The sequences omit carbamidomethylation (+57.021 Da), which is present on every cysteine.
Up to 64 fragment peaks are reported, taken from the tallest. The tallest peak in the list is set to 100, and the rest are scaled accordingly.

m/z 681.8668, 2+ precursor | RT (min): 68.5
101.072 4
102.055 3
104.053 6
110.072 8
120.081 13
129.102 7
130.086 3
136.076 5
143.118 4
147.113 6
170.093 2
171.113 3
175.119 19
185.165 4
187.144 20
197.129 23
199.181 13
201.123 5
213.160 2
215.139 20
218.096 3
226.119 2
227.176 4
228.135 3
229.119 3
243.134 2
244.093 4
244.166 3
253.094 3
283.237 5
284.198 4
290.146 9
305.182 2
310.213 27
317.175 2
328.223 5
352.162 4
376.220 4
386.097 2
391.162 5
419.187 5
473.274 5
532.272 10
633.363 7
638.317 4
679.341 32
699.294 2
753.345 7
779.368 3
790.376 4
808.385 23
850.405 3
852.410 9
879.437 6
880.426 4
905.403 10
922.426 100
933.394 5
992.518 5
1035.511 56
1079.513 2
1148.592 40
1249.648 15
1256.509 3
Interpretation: ITLINEFLEDR (confident, 99%)
Modified residues: none
Elemental formula: C61H99N15O20
Calculated monoisotopic mass: 1361.7191 Da
Share of listed intensity explained: 74%
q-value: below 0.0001
From protein: Segregation and condensation protein A (scpA, A0A0B7GYH5)
Residues: 181-191
Measured neutral mass: 1361.719 Da
Annotated peaks:
175.119 y1
290.146 y2
419.187 y3
532.272 y4
679.341 y5
808.385 y6
922.426 y7
1035.511 y8
1148.592 y9
1249.648 y10
215.139 b2
328.223 b3
790.376 y6-H2O
905.403 y7-NH3
197.129 b2-H2O
310.213 b3-H2O
187.144 a2
199.181 int LI-CO
227.176 int LI
228.135 int IN
243.134 int LE
244.093 int NE
391.162 int NEF
102.055 Imm-E
120.081 Imm-F

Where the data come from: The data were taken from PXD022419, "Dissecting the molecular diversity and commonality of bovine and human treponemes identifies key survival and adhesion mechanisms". Recorded for this sample: organism: Treponema phagedenis; material: cell pellet. The digestion used trypsin. Instrument = Q Exactive.